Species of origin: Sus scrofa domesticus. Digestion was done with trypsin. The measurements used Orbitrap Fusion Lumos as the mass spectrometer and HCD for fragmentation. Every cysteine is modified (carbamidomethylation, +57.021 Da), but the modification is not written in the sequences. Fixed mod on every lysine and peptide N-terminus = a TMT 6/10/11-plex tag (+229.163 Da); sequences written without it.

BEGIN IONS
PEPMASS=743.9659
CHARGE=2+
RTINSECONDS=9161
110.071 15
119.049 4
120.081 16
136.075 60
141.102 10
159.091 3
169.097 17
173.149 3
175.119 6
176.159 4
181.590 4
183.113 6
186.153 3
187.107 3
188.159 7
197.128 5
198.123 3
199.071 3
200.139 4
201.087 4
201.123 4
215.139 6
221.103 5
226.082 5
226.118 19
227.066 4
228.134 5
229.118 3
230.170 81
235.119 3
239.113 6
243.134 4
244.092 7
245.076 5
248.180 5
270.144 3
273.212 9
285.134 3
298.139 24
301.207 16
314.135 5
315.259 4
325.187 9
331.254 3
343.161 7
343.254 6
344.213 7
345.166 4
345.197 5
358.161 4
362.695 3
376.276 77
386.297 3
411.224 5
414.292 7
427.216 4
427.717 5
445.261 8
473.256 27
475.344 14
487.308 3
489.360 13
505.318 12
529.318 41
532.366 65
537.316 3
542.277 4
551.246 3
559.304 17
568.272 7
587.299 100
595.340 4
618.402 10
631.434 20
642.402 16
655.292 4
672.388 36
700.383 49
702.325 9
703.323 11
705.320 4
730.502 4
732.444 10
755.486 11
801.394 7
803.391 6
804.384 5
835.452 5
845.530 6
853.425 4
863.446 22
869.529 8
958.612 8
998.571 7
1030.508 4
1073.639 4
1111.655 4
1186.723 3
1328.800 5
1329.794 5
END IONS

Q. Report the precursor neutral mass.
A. The value is 1485.917 Da, the product of (m/z − 1.00728) and 2.

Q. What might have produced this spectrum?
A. ALDLLNELK [confident, 99%]

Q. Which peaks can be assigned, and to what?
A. intact tag = 230.170 | y(1) = 376.276 | b(3) = 529.318 | b(4) = 642.402 | b(1) = 301.207 | y(2) = 489.360 | b(5) = 755.486 | y(4) = 732.444 | y(3) = 618.402 | a(1) = 273.212 | y(6) = 958.612 | b(6) = 869.529 | b(7) = 998.571 | b(2) = 414.292 | y(5) = 845.530 | b(8) = 1111.655 | y(7) = 1073.639 | a(2) = 386.297 | y(8) = 1186.723
Probable co-eluting peptide: GGENIYPAELEDFFHTHPQVQDVQVVGVK/5 at m/z 742.99, with b(2) = 344.213 | b(3) = 473.256 | y(2) = 475.344 | y(3) = 532.366 | b(4) = 587.299 | y(4) = 631.434 | b(5) = 700.383 | y(5) = 730.502 | b(6) = 863.446